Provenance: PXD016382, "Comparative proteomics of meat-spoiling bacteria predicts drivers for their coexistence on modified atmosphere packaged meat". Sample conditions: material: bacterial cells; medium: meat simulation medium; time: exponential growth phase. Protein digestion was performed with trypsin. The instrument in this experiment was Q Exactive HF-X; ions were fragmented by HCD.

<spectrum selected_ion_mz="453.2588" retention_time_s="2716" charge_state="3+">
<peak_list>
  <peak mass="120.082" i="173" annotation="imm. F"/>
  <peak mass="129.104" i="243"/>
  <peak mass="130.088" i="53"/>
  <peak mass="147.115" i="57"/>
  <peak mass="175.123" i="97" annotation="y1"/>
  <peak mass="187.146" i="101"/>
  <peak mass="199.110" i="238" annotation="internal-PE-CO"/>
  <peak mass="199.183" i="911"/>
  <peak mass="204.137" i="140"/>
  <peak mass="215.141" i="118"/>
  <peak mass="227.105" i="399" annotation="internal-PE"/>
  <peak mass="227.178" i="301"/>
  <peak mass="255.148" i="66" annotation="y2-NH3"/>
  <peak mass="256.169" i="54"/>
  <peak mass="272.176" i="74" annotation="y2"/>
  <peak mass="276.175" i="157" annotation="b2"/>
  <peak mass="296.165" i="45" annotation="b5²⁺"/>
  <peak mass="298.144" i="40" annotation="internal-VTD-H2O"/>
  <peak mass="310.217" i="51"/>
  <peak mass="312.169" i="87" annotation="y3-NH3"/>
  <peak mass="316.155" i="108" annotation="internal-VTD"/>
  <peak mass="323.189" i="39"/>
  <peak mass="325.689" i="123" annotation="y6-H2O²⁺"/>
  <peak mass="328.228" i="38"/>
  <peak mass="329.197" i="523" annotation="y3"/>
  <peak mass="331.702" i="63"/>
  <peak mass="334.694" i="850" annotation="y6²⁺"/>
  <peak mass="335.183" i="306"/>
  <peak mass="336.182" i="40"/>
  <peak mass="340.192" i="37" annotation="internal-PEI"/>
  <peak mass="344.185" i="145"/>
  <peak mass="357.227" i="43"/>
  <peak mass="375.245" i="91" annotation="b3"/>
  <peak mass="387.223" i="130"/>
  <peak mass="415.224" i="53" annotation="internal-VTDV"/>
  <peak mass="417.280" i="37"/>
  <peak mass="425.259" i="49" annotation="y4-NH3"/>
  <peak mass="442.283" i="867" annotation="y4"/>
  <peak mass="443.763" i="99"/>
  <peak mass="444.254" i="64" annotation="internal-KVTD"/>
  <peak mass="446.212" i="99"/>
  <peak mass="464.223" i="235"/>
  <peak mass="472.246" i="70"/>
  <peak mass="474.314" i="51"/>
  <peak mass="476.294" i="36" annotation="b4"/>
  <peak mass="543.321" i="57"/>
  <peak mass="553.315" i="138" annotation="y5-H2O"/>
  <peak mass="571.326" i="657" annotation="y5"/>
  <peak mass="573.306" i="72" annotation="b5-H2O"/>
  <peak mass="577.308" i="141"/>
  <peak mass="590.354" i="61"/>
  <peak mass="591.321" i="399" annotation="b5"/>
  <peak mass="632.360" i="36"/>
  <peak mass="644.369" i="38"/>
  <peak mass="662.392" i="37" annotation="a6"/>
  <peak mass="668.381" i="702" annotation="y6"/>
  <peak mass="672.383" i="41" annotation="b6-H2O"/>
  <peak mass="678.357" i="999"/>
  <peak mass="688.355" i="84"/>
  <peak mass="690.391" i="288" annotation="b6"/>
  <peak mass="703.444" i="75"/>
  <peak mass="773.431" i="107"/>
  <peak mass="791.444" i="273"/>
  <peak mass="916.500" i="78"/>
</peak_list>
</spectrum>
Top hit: FKVTDVPEIGPR
Conf.: near certain
Formula: C62H100N16O18
Monoisotopic mass: 1356.7402 Da
Mass error: +10.6 ppm
Explained intensity: 55%
Bonds covered: 10 of 11
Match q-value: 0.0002
Observed mass: 1356.755 Da
Looks chimeric with: ILTIEMGK, 2+, precursor 452.77. Ions: y1 147.115, y2 204.137, b2 227.178, b3 328.228, y4 464.223, y5 577.308, y6 678.357, y7 791.444